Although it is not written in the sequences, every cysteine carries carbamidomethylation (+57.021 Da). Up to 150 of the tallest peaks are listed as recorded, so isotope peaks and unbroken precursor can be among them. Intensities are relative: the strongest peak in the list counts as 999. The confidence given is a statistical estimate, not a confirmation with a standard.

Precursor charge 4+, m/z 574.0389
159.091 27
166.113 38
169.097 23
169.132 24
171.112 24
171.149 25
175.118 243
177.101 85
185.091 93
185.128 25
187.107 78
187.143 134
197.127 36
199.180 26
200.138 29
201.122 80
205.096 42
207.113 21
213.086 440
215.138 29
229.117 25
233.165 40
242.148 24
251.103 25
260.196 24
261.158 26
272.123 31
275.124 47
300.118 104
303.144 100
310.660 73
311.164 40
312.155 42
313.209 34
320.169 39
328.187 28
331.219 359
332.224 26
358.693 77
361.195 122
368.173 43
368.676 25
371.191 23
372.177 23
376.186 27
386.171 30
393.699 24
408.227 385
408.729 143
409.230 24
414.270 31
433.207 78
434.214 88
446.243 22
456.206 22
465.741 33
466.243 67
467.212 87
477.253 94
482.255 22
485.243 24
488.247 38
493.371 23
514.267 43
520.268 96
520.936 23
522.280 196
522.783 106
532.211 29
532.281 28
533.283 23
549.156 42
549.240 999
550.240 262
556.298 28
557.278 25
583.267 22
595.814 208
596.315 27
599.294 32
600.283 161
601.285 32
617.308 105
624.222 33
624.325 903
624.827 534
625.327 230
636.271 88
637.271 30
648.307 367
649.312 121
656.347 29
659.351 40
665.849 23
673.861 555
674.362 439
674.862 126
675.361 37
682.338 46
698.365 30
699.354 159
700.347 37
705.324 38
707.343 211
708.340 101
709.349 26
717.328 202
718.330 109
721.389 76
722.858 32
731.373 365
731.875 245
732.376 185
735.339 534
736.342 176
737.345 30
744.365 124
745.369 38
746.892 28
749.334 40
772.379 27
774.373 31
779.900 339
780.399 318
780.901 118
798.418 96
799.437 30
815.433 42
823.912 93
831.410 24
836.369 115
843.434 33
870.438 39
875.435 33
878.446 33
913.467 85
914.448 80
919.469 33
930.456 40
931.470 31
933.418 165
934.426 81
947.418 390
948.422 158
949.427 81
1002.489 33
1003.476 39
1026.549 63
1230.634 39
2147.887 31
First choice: YRNDVSPDVGFLDVVGNDRR, high, 99%
Monoisotopic mass: 2292.1247 Da
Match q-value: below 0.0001
Measured neutral mass: 2292.126 Da
Assignments:
| m/z | ion |
|---|---|
| 166.11 | y2^2+ |
| 169.10 | internal VS-H2O |
| 175.12 | y1 |
| 177.10 | internal GF-CO |
| 185.09 | internal SP |
| 187.11 | internal VS |
| 201.12 | internal LD-CO |
| 205.10 | internal GF |
| 213.09 | internal PD |
| 229.12 | internal LD |
| 233.17 | internal FL-CO |
| 261.16 | internal FL |
| 272.12 | internal DVG |
| 275.12 | b4^2+ |
| 300.12 | internal SPD |
| 303.14 | b2-NH3 |
| 312.16 | internal PDV |
| 313.21 | y2-H2O |
| 320.17 | b2 |
| 328.19 | internal LDV |
| 331.22 | y2 |
| 332.22 | y2 isotope |
| 358.69 | y6^2+ |
| 368.17 | b6^2+ |
| 368.68 | b6^2+ isotope |
| 371.19 | internal DVVG |
| 376.19 | internal FLD |
| 408.23 | y7^2+ |
| 408.73 | y7^2+ isotope |
| 409.23 | y7^2+ 2nd isotope |
| 433.21 | internal GFLD |
| 434.21 | b3 |
| 446.24 | y3 |
| 465.74 | y8^2+ |
| 485.24 | internal RNDV |
| 520.27 | y14^3+ |
| 522.28 | y9^2+ |
| 522.78 | y9^2+ isotope |
| 532.21 | b4-NH3 |
| 549.24 | b4 |
| 550.24 | b4 isotope |
| 595.81 | y10^2+ |
| 596.32 | y10^2+ isotope |
| 599.29 | y5-H2O |
| 600.28 | y5-NH3 |
| 601.29 | y5-NH3 isotope |
| 617.31 | y5 |
| 624.33 | y11^2+ |
| 624.83 | y11^2+ isotope |
| 625.33 | y11^2+ 2nd isotope |
| 648.31 | b5 |
| 649.31 | b5 isotope |
| 673.86 | y12^2+ |
| 674.36 | y12^2+ isotope |
| 674.86 | y12^2+ 2nd isotope |
| 675.36 | y12^2+ 3rd isotope |
| 682.34 | b12^2+ |
| 698.37 | y6-H2O |
| 699.35 | y6-NH3 |
| 707.34 | a6 |
| 708.34 | a6 isotope |
| 709.35 | a6 2nd isotope |
| 717.33 | b6-H2O |
| 718.33 | b6-H2O isotope |
| 722.86 | y13-NH3^2+ |
| 731.37 | y13^2+ |
| 731.88 | y13^2+ isotope |
| 732.38 | y13^2+ 2nd isotope |
| 735.34 | b6 |
| 736.34 | b6 isotope |
| 737.35 | b6 2nd isotope |
| 779.90 | y14^2+ |
| 780.40 | y14^2+ isotope |
| 780.90 | y14^2+ 2nd isotope |
| 798.42 | y7-NH3 |
| 930.46 | y17^2+ |
| 947.42 | b8 |
| 948.42 | b8 isotope |
| 949.43 | b8 2nd isotope |

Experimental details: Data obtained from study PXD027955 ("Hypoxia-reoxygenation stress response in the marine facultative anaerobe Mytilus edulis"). The specimen is from Mytilus edulis. Conditions of this sample: material: digestive gland mitochondria; extract: phosphoprotein enrichment; treatment: hypoxia-reoxygenation (10 min anoxia, 15 min reoxygenation). Proteins were subjected to digestion with trypsin. Acquired on Q Exactive.